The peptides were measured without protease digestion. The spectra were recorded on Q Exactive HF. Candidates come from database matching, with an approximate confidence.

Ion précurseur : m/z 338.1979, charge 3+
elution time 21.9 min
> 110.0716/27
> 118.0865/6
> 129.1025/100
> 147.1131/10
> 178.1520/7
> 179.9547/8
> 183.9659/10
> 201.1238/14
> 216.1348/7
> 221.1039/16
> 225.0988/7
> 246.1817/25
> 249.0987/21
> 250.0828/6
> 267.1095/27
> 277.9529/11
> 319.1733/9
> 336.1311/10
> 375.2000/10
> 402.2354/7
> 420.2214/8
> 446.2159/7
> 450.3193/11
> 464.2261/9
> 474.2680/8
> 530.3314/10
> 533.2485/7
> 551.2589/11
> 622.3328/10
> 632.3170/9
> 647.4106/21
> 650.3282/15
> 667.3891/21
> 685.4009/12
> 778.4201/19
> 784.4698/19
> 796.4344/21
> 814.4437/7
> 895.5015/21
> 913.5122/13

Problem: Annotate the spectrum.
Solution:
| m/z | ion |
|---|---|
| 147.1131 | y1 +K |
| 246.1817 | y2 +V |
| 685.4009 | y6 |
| 814.4437 | y7 +E |
| 913.5122 | y8 +V |
| 129.1025 | y1-H2O |
| 530.3314 | y5-H2O |
| 667.3891 | y6-H2O |
| 796.4344 | y7-H2O |
| 895.5015 | y8-H2O |
| 375.2000 | b7-H2O++ |
| 402.2354 | SKSV internal |
| 110.0716 | imm. H |

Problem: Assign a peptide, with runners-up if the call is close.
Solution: {"VVEHSKSVK": 0.90}

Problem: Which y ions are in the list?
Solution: y1, y2, y6, y7 and y8.